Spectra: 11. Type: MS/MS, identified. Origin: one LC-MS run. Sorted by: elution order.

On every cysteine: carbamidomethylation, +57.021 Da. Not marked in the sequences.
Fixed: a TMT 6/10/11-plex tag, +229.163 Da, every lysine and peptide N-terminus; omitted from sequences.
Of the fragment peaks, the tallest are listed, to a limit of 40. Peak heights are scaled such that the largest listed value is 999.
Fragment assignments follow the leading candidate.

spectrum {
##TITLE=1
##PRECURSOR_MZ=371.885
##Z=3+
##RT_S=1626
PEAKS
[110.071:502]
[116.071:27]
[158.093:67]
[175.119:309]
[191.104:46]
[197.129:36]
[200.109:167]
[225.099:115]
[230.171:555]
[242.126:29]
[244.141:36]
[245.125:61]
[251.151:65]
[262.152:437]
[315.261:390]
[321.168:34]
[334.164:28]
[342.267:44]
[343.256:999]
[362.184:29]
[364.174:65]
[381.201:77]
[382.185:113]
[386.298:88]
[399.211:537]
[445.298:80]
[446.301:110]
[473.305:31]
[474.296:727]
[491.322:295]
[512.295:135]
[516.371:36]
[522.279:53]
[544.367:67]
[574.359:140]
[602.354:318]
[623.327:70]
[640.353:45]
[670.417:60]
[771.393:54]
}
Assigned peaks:
| m/z | ion |
|---|---|
| 175.119 | y1 |
| 262.152 | y2 |
| 399.211 | y3 |
| 200.109 | y3^2 |
| 512.295 | y4 |
| 640.353 | y5 |
| 771.393 | y6 |
| 343.256 | b1 |
| 474.296 | b2 |
| 602.354 | b3 |
| 158.093 | y1-17 |
| 244.141 | y2-18 |
| 245.125 | y2-17 |
| 381.201 | y3-18 |
| 382.185 | y3-17 |
| 191.104 | y3-18^2 |
| 623.327 | y5-17 |
| 315.261 | a1 |
| 446.301 | a2 |
| 574.359 | a3 |
| 225.099 | internal-HS |
| 251.151 | internal-IH |
| 110.071 | imm H |
| 230.171 | cleaved tag |
What it could be: {"IMQIHSR": 0.99}
Molecular formula: C45[13C]4H85N14[15N]O12S | Share of listed intensity explained: 86% | Cleavages seen: 6 of 6 | Precursor neutral mass: 1112.633 Da

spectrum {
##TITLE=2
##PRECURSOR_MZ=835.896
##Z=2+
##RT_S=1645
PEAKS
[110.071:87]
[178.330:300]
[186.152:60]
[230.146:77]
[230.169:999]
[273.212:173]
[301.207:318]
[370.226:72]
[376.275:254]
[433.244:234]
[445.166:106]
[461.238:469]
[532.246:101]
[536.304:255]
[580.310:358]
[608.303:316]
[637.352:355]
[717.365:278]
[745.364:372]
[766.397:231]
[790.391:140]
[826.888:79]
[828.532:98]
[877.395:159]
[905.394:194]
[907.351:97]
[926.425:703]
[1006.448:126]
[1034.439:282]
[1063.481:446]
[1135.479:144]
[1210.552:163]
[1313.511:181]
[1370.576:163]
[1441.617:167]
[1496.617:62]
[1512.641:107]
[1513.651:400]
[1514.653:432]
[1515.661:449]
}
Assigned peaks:
| m/z | ion |
|---|---|
| 376.275 | y1 |
| 536.304 | y2 |
| 637.352 | y3 |
| 766.397 | y4 |
| 926.425 | y5 |
| 1063.481 | y6 |
| 532.246 | y6^2 |
| 1210.552 | y7 |
| 1370.576 | y8 |
| 301.207 | b1 |
| 461.238 | b2 |
| 608.303 | b3 |
| 745.364 | b4 |
| 905.394 | b5 |
| 1034.439 | b6 |
| 1135.479 | b7 |
| 273.212 | a1 |
| 433.244 | a2 |
| 580.310 | a3 |
| 717.365 | a4 |
| 877.395 | a5 |
| 1006.448 | a6 |
| 826.888 | precursor-18^2 |
| 445.166 | internal-CFH |
| 110.071 | imm H |
| 230.169 | cleaved tag |
What it could be: {"ACFHCETCK": 0.99}
Molecular formula: C64[13C]8H113N17[15N]2O20S3 | Share of listed intensity explained: 74% | Cleavages seen: 8 of 8 | Precursor neutral mass: 1669.777 Da

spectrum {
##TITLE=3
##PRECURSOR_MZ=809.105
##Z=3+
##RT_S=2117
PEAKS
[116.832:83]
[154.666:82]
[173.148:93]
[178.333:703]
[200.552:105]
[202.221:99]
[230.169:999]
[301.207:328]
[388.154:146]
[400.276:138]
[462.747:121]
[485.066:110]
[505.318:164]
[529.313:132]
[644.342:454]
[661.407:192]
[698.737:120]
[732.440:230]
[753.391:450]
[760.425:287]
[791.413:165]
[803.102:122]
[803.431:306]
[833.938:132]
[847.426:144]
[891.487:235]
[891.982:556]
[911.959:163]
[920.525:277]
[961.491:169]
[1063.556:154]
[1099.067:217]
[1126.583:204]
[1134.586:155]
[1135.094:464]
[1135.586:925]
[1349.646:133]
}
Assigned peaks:
| m/z | ion |
|---|---|
| 505.318 | y2 |
| 661.407 | y4 |
| 732.440 | y5 |
| 920.525 | y7 |
| 891.487 | y14^2 |
| 301.207 | b1 |
| 400.276 | b2 |
| 529.313 | b3 |
| 644.342 | b4 |
| 753.391 | b11^2 |
| 847.426 | b13^2 |
| 803.102 | precursor-18^3 |
| 803.431 | precursor-17^3 |
| 230.169 | cleaved tag |
What it could be: {"AVEDAKGSSSDSTAGVKE": 0.90}
Molecular formula: C93[13C]12H176N23[15N]3O38 | Share of listed intensity explained: 44% | Cleavages seen: 8 of 17 | Precursor neutral mass: 2424.293 Da

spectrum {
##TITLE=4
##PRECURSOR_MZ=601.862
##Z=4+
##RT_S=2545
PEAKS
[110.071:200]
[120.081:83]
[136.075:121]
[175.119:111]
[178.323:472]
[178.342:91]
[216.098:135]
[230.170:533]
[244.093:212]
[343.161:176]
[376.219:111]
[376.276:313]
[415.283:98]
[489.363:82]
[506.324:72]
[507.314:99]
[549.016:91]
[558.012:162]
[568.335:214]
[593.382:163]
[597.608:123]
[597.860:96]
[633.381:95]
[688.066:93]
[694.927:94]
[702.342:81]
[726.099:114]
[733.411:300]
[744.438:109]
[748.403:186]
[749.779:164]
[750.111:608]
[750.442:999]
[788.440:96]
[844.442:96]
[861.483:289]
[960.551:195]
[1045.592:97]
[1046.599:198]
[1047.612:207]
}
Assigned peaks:
| m/z | ion |
|---|---|
| 376.276 | y1 |
| 507.314 | y2 |
| 733.411 | y4 |
| 861.483 | y5 |
| 788.440 | y9^2 |
| 688.066 | y11^3 |
| 415.283 | b3^2 |
| 558.012 | b8^3 |
| 633.381 | b10^3 |
| 844.442 | y5-17 |
| 597.608 | precursor-17^4 |
| 230.170 | cleaved tag |
| 597.860 | precursor-17^4 13C |
What it could be: {"IKEVEEKQPEMK": 0.99}
Molecular formula: C96[13C]16H190N20[15N]4O30S | Share of listed intensity explained: 31% | Cleavages seen: 6 of 11 | Precursor neutral mass: 2403.419 Da

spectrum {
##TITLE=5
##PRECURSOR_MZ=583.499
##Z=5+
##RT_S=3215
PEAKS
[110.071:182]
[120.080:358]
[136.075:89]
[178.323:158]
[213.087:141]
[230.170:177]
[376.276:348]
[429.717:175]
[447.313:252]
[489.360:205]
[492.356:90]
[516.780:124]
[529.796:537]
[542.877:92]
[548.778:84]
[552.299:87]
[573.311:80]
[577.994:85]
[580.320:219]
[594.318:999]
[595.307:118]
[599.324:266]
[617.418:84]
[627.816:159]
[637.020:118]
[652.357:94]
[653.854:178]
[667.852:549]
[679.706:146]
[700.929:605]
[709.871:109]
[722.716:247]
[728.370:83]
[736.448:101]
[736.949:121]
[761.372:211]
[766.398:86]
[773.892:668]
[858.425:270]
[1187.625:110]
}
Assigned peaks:
| m/z | ion |
|---|---|
| 376.276 | y1 |
| 447.313 | y2 |
| 548.778 | y7^2 |
| 627.816 | y9^2 |
| 529.796 | b7^2 |
| 1187.625 | b8 |
| 594.318 | b8^2 |
| 667.852 | b9^2 |
| 773.892 | b11^2 |
| 728.370 | b17^3 |
| 516.780 | y7-64^2 |
| 213.087 | internal-PD |
| 110.071 | imm H |
| 120.080 | imm F |
| 230.170 | cleaved tag |
What it could be: {"LRFPAEDEFPDLSAHNNHM(+15.99)AK": 0.90}
Molecular formula: C123[13C]8H199N33[15N]2O38S | Share of listed intensity explained: 54% | Cleavages seen: 9 of 20 | Precursor neutral mass: 2912.459 Da

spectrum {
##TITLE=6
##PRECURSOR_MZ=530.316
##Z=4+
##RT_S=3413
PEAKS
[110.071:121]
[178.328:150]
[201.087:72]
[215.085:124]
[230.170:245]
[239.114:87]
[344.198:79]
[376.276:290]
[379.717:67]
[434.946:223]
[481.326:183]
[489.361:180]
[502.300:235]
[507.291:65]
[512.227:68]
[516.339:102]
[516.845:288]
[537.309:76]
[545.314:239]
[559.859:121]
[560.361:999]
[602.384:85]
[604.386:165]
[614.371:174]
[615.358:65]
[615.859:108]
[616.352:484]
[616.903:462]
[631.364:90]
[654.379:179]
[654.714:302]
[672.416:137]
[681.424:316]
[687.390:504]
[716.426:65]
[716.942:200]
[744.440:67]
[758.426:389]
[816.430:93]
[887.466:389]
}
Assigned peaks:
| m/z | ion |
|---|---|
| 434.946 | y9^3 |
| 502.300 | y11^3 |
| 614.371 | b4 |
| 816.430 | b6 |
| 615.859 | b8^2 |
| 758.426 | y6-17 |
| 379.717 | y6-17^2 |
| 230.170 | cleaved tag |
What it could be: {"GLVDSDKGISLRFPR": 0.90}
Molecular formula: C89[13C]8H162N24[15N]2O26 | Share of listed intensity explained: 19% | Cleavages seen: 3 of 14 | Precursor neutral mass: 2117.235 Da
Likely interfering peptide: SVEAAAELSAKDLK [z=4] - y1 376.276, y2 489.361, b3 545.314, y3 604.386, b4 616.352, b5 687.390, b7 887.466

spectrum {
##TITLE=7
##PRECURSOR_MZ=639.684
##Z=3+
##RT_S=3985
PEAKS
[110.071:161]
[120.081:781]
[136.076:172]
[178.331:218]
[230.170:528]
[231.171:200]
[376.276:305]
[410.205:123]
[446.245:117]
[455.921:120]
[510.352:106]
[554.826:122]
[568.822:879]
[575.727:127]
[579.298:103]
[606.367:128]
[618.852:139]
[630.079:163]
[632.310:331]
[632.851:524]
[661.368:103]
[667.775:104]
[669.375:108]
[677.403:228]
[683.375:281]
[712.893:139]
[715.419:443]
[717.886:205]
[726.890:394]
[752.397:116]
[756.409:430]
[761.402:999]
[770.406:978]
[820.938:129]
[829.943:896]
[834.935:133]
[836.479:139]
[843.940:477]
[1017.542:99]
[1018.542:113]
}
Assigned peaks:
| m/z | ion |
|---|---|
| 231.171 | y2 |
| 446.245 | b2 |
| 632.310 | b4 |
| 568.822 | b6^2 |
| 632.851 | b7^2 |
| 683.375 | b8^2 |
| 726.890 | b9^2 |
| 770.406 | b10^2 |
| 843.940 | b11^2 |
| 717.886 | b9-18^2 |
| 761.402 | b10-18^2 |
| 834.935 | b11-18^2 |
| 120.081 | imm F |
| 230.170 | cleaved tag |
What it could be: {"SEGEFKQTSSFLV": 0.99}
Molecular formula: C81[13C]8H139N17[15N]2O27 | Share of listed intensity explained: 58% | Cleavages seen: 8 of 12 | Precursor neutral mass: 1916.030 Da

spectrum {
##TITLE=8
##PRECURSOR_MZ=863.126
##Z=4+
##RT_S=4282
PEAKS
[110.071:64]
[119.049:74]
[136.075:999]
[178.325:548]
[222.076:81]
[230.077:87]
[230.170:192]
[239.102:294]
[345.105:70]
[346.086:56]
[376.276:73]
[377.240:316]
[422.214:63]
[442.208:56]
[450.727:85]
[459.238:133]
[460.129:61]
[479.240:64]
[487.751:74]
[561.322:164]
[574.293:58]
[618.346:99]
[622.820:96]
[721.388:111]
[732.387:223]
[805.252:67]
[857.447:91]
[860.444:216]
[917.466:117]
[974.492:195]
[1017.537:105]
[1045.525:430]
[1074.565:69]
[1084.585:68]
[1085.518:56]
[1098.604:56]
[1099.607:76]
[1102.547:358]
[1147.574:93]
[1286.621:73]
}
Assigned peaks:
| m/z | ion |
|---|---|
| 239.102 | y2 |
| 377.240 | b1 |
| 561.322 | b3 |
| 618.346 | b4 |
| 732.387 | b5 |
| 860.444 | b6 |
| 917.466 | b7 |
| 974.492 | b8 |
| 1045.525 | b9 |
| 1102.547 | b10 |
| 1286.621 | b12 |
| 1085.518 | b10-17 |
| 1017.537 | a9 |
| 230.077 | internal-DN |
| 345.105 | internal-DND |
| 346.086 | internal-DDD |
| 460.129 | internal-DNDD |
| 136.075 | imm Y |
| 230.170 | cleaved tag |
What it could be: {"FPSGNQGGAGPSQGSGGGTGGSVYTEDNDDDLYG": 0.90}
Molecular formula: C140[13C]4H210N39[15N]O59 | Share of listed intensity explained: 66% | Cleavages seen: 11 of 33 | Precursor neutral mass: 3448.475 Da

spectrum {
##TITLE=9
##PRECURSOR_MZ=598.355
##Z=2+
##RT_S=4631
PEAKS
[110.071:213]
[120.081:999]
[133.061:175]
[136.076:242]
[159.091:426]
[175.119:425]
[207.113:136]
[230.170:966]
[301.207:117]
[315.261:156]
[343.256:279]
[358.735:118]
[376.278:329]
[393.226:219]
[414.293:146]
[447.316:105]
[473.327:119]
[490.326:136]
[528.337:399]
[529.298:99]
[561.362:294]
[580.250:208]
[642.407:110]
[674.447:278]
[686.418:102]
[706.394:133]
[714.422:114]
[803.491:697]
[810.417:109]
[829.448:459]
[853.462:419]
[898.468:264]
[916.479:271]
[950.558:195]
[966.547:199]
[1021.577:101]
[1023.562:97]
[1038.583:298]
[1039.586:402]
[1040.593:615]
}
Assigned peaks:
| m/z | ion |
|---|---|
| 175.119 | y1 |
| 393.226 | y3 |
| 706.394 | y6 |
| 853.462 | y7 |
| 343.256 | b1 |
| 490.326 | b2 |
| 561.362 | b3 |
| 674.447 | b4 |
| 803.491 | b5 |
| 950.558 | b6 |
| 315.261 | a1 |
| 120.081 | imm F |
| 230.170 | cleaved tag |
What it could be: {"LFALEFAR": 0.99}
Molecular formula: C55[13C]4H91N12[15N]O13 | Share of listed intensity explained: 47% | Cleavages seen: 7 of 7 | Precursor neutral mass: 1194.695 Da

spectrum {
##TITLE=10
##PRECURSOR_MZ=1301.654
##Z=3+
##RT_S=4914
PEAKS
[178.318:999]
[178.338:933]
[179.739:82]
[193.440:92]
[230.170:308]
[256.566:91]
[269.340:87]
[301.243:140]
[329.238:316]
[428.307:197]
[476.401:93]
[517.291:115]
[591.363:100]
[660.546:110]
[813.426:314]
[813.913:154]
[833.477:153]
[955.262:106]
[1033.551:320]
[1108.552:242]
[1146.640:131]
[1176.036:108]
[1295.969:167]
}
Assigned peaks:
| m/z | ion |
|---|---|
| 1108.552 | y9 |
| 813.426 | y11^2 |
| 329.238 | b1 |
| 428.307 | b2 |
| 591.363 | b3 |
| 833.477 | b7 |
| 1033.551 | b9 |
| 1146.640 | b10 |
| 301.243 | a1 |
| 1295.969 | precursor-17^3 |
| 230.170 | cleaved tag |
What it could be: {"VVYGGGAAEISCALAVSQEADKCPTLEQYAMR": 0.90}
Molecular formula: C162[13C]8H274N42[15N]2O54S3 | Share of listed intensity explained: 45% | Cleavages seen: 8 of 31 | Precursor neutral mass: 3901.940 Da

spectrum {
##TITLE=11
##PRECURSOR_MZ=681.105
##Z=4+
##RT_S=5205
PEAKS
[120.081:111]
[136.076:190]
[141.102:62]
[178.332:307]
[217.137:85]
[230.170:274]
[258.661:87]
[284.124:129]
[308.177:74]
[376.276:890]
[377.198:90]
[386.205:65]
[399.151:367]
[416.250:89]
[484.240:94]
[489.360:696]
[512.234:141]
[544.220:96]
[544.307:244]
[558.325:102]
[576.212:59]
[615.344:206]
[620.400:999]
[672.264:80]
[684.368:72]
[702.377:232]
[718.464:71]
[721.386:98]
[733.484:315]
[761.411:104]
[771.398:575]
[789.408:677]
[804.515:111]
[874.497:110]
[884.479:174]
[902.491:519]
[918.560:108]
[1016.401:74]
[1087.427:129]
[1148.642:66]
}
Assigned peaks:
| m/z | ion |
|---|---|
| 376.276 | y1 |
| 489.360 | y2 |
| 620.400 | y3 |
| 733.484 | y4 |
| 804.515 | y5 |
| 918.560 | y6 |
| 1148.642 | y8 |
| 416.250 | b1 |
| 544.307 | b2 |
| 615.344 | b3 |
| 702.377 | b4 |
| 789.408 | b5 |
| 902.491 | b6 |
| 684.368 | b4-18 |
| 771.398 | b5-18 |
| 884.479 | b6-18 |
| 761.411 | a5 |
| 874.497 | a6 |
| 284.124 | internal-PAD |
| 399.151 | internal-PADD |
| 512.234 | internal-PADDL |
| 672.264 | internal-PADDLC |
| 230.170 | cleaved tag |
What it could be: {"WQASSLPADDLCTENAIMLK": 0.99}
Molecular formula: C113[13C]8H195N27[15N]2O37S2 | Share of listed intensity explained: 80% | Cleavages seen: 13 of 19 | Precursor neutral mass: 2720.391 Da

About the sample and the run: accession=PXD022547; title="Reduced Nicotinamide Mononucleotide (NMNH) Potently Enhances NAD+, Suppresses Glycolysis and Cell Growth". Sampled organism(s): Homo sapiens. Recorded for this sample: material: cultured cells. Cleavage enzyme: trypsin. Data were collected with HCD fragmentation on Orbitrap Fusion Lumos.